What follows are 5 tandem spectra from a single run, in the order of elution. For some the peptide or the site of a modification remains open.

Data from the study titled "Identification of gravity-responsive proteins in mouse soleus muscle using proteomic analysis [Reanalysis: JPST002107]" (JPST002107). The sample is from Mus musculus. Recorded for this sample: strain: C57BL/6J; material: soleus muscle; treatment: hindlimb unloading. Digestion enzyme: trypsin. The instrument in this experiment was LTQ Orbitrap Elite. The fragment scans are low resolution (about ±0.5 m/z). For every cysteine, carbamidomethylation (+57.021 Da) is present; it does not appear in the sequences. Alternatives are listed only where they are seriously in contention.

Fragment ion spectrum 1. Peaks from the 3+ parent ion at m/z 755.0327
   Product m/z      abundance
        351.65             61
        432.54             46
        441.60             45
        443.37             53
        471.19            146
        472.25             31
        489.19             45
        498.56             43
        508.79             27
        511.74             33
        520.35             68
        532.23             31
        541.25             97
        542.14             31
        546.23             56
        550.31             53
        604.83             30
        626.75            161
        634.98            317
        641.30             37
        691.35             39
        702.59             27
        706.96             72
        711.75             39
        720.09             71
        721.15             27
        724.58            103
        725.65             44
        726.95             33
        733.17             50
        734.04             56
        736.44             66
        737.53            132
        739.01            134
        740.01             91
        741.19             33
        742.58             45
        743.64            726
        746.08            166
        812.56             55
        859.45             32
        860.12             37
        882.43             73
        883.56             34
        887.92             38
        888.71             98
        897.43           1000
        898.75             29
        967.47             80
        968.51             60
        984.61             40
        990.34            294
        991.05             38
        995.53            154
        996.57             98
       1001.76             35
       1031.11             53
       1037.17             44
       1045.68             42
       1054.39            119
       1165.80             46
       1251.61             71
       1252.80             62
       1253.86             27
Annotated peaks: none made
Leading candidate: no peptide assigned

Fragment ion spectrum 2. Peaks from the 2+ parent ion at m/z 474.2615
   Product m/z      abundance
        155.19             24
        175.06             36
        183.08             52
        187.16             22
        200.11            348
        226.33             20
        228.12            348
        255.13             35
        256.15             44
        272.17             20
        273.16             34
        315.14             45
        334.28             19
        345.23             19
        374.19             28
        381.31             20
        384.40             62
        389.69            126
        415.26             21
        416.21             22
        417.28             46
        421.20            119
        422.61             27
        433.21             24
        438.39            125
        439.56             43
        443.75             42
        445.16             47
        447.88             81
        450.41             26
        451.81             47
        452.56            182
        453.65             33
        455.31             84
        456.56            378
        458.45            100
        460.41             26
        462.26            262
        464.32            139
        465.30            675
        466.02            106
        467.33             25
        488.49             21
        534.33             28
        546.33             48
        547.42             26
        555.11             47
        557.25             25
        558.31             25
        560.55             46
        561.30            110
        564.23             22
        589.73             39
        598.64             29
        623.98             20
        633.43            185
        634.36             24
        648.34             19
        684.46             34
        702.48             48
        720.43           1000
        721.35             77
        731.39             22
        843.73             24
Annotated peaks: 633.43 y6 | 720.43 y7 | 417.28 y8^2 | 228.12 b2 | 315.14 b3 | 702.48 y7-18 | 557.25 b6-17 | 200.11 a2 | 465.30 precursor-18^2 | 466.02 precursor-17^2 | 634.36 y6 M+1 | 721.35 y7 M+1
Leading candidate: NLSSTANLK
Confidence: good

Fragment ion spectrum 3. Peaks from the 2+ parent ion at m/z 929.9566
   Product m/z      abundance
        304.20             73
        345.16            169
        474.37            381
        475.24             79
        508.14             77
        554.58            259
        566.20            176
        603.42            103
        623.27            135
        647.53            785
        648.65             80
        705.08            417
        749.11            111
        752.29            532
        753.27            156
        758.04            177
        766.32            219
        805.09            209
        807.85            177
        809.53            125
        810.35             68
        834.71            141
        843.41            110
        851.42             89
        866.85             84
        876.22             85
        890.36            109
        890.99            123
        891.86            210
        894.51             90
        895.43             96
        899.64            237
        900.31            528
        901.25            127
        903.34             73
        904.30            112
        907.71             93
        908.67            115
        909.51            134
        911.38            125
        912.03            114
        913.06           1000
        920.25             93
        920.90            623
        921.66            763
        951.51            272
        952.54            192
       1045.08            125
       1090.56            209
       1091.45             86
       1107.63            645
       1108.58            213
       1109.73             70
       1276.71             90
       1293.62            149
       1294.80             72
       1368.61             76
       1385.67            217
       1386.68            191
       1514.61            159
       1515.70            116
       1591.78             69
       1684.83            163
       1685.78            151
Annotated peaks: none made
Leading candidate: unassigned

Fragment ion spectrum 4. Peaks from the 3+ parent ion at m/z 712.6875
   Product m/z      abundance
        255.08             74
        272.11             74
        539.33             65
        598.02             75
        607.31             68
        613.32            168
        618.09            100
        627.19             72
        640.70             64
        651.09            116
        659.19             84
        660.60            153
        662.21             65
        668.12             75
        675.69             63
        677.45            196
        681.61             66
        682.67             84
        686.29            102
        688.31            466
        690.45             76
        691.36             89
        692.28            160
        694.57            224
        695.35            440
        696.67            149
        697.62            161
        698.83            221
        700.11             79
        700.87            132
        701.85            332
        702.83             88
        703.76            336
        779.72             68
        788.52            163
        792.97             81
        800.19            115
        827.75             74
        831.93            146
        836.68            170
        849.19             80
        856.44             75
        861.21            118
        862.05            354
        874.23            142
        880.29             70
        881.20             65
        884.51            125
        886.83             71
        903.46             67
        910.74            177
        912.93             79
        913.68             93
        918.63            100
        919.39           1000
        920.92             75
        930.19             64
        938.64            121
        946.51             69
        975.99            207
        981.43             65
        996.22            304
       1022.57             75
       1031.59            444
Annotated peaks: 607.31 y6 | 884.51 y8 | 681.61 y11^2 | 919.39 y15^2 | 613.32 y15^3 | 903.46 b7 | 836.68 b13^2 | 938.64 b15^2 | 272.11 a2
Leading candidate: WLDGFRKWYYNAAGFNK
Confidence: tentative

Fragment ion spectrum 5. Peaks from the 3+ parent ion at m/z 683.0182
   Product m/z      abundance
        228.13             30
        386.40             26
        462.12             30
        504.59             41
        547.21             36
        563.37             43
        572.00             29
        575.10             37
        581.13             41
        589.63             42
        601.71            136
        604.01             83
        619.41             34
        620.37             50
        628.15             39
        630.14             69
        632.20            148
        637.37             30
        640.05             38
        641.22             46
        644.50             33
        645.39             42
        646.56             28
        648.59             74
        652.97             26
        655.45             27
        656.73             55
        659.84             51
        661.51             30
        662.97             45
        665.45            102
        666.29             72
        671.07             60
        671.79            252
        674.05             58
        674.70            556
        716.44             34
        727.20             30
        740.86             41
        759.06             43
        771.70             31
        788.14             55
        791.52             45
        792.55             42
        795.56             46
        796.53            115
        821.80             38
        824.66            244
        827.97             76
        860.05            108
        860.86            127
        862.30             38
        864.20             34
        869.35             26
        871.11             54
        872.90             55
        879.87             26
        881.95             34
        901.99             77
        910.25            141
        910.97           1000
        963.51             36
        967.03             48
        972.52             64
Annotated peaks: none made
Leading candidate: unassigned